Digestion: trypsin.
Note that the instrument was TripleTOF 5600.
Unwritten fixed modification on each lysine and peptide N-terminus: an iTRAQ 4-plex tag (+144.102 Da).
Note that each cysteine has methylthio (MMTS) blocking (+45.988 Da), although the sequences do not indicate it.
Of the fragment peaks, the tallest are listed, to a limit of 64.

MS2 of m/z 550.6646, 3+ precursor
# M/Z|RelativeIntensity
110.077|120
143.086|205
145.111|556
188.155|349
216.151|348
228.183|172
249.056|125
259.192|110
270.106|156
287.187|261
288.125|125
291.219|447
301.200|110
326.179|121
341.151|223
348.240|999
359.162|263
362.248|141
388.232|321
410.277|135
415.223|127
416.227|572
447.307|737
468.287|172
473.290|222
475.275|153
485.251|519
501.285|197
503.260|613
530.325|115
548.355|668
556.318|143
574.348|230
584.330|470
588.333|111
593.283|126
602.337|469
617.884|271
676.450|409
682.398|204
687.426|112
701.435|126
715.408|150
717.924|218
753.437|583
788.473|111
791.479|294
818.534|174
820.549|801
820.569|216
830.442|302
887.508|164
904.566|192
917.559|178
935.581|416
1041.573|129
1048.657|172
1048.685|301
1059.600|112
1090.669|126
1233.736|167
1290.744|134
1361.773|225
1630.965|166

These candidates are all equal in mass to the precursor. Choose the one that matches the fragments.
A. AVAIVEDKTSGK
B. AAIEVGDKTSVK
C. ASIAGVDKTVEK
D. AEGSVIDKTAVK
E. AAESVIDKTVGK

Select E (AAESVIDKTVGK). Matches among the b and y ions: 4 for A, 5 for B, 3 for C, 3 for D and 18 for E.

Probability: 99%
Assigned peaks: y2 348.240; y5 820.549; y3 447.307; y4 548.355; b4 503.260; b3 416.227; cleaved tag 145.111; b4-H2O 485.251; b5 602.337; y1 291.219; y6 935.581; a1 188.155; b1 216.151; a3 388.232; b7 830.442; y9 2+ 617.884; b2 287.187; y11 2+ 717.924; y10 2+ 682.398; y6-H2O 917.559; y7 1048.657; y6 2+ 468.287; b6 715.408; internal SVID 415.223; a2 259.192